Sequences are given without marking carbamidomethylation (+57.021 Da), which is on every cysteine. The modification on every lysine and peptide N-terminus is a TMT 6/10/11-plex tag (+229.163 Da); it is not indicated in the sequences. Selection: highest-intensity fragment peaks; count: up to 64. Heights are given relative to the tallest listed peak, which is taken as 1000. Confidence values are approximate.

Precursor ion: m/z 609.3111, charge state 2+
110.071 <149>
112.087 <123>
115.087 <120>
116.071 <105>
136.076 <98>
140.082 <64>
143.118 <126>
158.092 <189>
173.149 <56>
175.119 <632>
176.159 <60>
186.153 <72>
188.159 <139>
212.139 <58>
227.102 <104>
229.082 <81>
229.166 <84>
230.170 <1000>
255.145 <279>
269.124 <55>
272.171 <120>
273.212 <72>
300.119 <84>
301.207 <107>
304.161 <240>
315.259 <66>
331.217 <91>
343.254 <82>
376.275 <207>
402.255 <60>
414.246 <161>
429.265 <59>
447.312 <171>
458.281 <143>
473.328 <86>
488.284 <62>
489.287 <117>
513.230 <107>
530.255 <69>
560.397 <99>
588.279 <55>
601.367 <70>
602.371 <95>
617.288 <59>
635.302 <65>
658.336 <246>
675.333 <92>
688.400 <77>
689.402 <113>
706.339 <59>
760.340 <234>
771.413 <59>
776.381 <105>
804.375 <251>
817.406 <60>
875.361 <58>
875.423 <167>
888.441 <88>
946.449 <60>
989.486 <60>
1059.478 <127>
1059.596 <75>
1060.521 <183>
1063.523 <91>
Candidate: IDCGEAAPR (confident)
PTMs: only the fixed ones
Formula: C47[13C]4H85N14[15N]O17S
Precursor mass error: +0.3 ppm
Explained intensity: 43%
Observed mass: 1216.608 Da
Peaks accounted for:
110.071 <149> "unknown"
112.087 <123> "Imm-R-NH3"
115.087 <120> "unknown"
116.071 <105> "unknown"
136.076 <98> "unknown"
140.082 <64> "unknown"
143.118 <126> "unknown"
158.092 <189> "y1-NH3"
173.149 <56> "unknown"
175.119 <632> "y1"
176.159 <60> "unknown"
186.153 <72> "unknown"
188.159 <139> "unknown"
212.139 <58> "unknown"
227.102 <104> "unknown"
229.082 <81> "unknown"
229.166 <84> "unknown"
230.170 <1000> "whole tag"
255.145 <279> "y2-NH3"
269.124 <55> "unknown"
272.171 <120> "y2"
273.212 <72> "unknown"
300.119 <84> "unknown"
301.207 <107> "unknown"
304.161 <240> "unknown"
315.259 <66> "a1"
331.217 <91> "unknown"
343.254 <82> "b1"
376.275 <207> "unknown"
402.255 <60> "unknown"
414.246 <161> "y4"
429.265 <59> "unknown"
447.312 <171> "unknown"
458.281 <143> "b2"
473.328 <86> "unknown"
488.284 <62> "unknown"
489.287 <117> "unknown"
513.230 <107> "unknown"
530.255 <69> "unknown"
560.397 <99> "unknown"
588.279 <55> "unknown"
601.367 <70> "unknown"
602.371 <95> "unknown"
617.288 <59> "unknown"
635.302 <65> "unknown"
658.336 <246> "unknown"
675.333 <92> "b4"
688.400 <77> "unknown"
689.402 <113> "unknown"
706.339 <59> "unknown"
760.340 <234> "y7"
771.413 <59> "unknown"
776.381 <105> "a5"
804.375 <251> "b5"
817.406 <60> "unknown"
875.361 <58> "y8"
875.423 <167> "unknown"
888.441 <88> "unknown"
946.449 <60> "b7"
989.486 <60> "unknown"
1059.478 <127> "unknown"
1059.596 <75> "unknown"
1060.521 <183> "unknown"
1063.523 <91> "unknown"

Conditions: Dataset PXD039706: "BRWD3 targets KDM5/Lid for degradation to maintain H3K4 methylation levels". Sample source (organism): Drosophila melanogaster. Experimental condition: material: embryos; time: 18-24 h after egg laying; extract: anti-HA immunoprecipitation; mixed conditions: BRWD3-HA IP and Oregon-R control IP, 3 replicates each. The digesting enzyme was trypsin. Which instrument and fragmentation? Orbitrap Fusion and HCD.